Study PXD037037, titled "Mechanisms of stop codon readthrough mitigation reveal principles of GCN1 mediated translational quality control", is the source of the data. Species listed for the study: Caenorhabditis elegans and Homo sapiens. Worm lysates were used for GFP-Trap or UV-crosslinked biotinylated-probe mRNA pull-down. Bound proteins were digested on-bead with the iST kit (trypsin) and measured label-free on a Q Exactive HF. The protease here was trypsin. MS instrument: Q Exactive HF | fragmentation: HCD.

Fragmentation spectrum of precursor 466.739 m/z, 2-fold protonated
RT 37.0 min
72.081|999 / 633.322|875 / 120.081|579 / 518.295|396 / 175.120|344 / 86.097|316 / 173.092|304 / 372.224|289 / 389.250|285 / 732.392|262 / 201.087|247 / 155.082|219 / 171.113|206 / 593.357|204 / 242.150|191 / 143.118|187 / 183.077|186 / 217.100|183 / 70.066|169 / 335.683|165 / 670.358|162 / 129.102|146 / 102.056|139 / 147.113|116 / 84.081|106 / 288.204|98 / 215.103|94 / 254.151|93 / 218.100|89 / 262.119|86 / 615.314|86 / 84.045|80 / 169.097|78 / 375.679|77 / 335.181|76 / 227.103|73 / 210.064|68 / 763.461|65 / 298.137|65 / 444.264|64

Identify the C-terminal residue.
R (arginine).

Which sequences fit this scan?
  EAVDETLR - 99%

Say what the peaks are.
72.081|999 [Imm-V] / 633.322|875 [y5] / 120.081|579 [none] / 518.295|396 [y4] / 175.120|344 [y1] / 86.097|316 [Imm-L/I] / 173.092|304 [a2] / 372.224|289 [y3-NH3] / 389.250|285 [y3] / 732.392|262 [y6] / 201.087|247 [b2] / 155.082|219 [none] / 171.113|206 [int. AV] / 593.357|204 [none] / 242.150|191 [none] / 143.118|187 [int. AV-CO] / 183.077|186 [b2-H2O] / 217.100|183 [none] / 70.066|169 [none] / 335.683|165 [none] / 670.358|162 [none] / 129.102|146 [none] / 102.056|139 [a1] / 147.113|116 [none] / 84.081|106 [none] / 288.204|98 [y2] / 215.103|94 [int. VD] / 254.151|93 [none] / 218.100|89 [none] / 262.119|86 [none] / 615.314|86 [y5-H2O] / 84.045|80 [Imm-E-H2O] / 169.097|78 [none] / 375.679|77 [none] / 335.181|76 [none] / 227.103|73 [none] / 210.064|68 [none] / 763.461|65 [none] / 298.137|65 [none] / 444.264|64 [none]

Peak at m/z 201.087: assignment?
Ion b2 is the peak at m/z 201.087: the first 2 residues (EA), charge 1+.

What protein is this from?
Heat shock protein 70 (CELE_F44E5.4, G5ECU5, Caenorhabditis elegans), residues 571 to 578.

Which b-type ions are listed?
b2.

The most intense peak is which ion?
For m/z 72.081, the assignment is Imm-V: the immonium ion of valine.